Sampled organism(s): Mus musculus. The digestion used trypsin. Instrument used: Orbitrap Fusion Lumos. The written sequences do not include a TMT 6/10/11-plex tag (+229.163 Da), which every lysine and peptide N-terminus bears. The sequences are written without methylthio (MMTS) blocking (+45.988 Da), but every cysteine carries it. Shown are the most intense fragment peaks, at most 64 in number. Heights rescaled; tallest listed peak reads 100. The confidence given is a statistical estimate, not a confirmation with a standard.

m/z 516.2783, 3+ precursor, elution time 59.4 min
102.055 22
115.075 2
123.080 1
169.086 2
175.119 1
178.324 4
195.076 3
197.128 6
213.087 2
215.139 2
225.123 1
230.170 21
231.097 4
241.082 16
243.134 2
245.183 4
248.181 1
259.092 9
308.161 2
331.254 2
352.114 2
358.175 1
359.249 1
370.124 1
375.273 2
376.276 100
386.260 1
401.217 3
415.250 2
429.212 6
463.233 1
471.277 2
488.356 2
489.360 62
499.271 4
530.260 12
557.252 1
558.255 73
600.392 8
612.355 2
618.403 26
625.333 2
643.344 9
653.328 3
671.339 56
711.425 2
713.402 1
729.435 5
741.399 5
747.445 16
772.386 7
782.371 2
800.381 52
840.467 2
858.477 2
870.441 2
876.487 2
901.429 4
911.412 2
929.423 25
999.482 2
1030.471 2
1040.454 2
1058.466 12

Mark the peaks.
102.06 immonium E, 215.14 internal LE-CO, 225.12 internal LE-H2O, 230.17 cleaved tag, 231.10 internal EE-CO, 241.08 internal EE-H2O, 243.13 internal LE, 245.18 y2²⁺, 259.09 internal EE, 359.25 y1-NH3, 376.28 y1, 489.36 y2, 530.26 a2, 558.26 b2, 600.39 y3-H2O, 618.40 y3, 643.34 a3, 653.33 b3-H2O, 671.34 b3, 729.44 y4-H2O, 747.45 y4, 772.39 a4, 782.37 b4-H2O, 800.38 b4, 858.48 y5-H2O, 876.49 y5, 901.43 a5, 911.41 b5-H2O, 929.42 b5, 1030.47 a6, 1040.45 b6-H2O, 1058.47 b6

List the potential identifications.
T[+79.9663]FLEEELK - 0.99